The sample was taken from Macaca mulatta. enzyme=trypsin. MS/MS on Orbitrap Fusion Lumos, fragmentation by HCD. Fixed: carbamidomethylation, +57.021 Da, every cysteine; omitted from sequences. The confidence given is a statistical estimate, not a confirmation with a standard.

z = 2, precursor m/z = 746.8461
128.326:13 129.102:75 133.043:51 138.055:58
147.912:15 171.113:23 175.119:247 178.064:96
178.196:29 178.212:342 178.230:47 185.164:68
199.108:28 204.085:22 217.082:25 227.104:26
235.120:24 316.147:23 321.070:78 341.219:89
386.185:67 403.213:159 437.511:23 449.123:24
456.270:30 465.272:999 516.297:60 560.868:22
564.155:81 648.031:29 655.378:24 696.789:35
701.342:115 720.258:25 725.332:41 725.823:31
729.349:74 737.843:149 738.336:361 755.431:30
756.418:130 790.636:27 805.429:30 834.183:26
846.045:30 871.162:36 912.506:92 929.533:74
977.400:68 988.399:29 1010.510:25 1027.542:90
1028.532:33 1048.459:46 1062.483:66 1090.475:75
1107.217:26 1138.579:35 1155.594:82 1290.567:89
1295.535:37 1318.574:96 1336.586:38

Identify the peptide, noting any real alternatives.
CCQDGVTRLPMR
Confidence in the match: 99%
Competing matches: -

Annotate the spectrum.
465.272 y8^2
738.336 parent-NH3^2
175.119 y1
403.213 y3
737.843 parent-H2O^2
756.418 y6-NH3
1318.574 b11
912.506 y8-NH3
1027.542 y9-NH3
1155.594 y10-NH3
564.155 b4
321.070 b2
1090.475 b9
929.533 y8
977.400 b8
386.185 y3-NH3
1062.483 a9
516.297 y4
133.043 a1
755.431 y6-H2O
456.270 y8-H2O^2
655.378 y5-NH3
449.123 b3

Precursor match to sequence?
The calculated m/z is 746.8445, so the error is +2.1 ppm.